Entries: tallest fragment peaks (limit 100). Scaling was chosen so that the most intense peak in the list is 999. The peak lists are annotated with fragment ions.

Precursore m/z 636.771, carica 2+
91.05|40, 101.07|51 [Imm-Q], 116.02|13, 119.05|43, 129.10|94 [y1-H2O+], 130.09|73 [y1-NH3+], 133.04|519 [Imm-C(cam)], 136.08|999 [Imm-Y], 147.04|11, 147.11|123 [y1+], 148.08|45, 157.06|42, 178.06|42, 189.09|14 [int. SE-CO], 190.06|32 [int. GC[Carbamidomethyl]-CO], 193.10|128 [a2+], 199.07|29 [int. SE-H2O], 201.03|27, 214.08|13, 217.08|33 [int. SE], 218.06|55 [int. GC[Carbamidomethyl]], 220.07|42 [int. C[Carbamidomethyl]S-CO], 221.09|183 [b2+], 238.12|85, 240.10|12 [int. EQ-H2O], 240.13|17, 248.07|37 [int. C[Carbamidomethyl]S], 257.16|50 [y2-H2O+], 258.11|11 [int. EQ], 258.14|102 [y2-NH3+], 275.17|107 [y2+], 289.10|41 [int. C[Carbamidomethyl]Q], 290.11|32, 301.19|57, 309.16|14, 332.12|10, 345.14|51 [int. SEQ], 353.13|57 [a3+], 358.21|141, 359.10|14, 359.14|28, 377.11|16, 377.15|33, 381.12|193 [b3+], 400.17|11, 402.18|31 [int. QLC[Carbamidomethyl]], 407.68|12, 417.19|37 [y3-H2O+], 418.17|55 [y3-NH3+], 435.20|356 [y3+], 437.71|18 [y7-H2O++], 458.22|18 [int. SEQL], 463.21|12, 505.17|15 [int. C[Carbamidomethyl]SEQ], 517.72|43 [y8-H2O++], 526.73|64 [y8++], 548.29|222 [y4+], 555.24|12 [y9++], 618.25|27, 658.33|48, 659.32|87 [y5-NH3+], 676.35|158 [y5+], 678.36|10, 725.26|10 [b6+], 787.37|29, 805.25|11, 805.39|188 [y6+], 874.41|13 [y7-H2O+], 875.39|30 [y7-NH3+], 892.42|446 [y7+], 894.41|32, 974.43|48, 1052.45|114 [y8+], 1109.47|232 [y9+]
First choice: YGC[Carbamidomethyl]SEQLC[Carbamidomethyl]QK (confident)
Modifications: carbamidomethylation on C3 and carbamidomethylation on C8; Elemental formula: C51H81N15O19S2; Explained intensity: 84%; Backbone bonds with an ion: 9 of 9; Order taken from the database: none

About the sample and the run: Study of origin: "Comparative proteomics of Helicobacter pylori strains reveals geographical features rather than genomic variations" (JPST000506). Recorded for this sample: organism: Helicobacter pylori. The digestion used trypsin.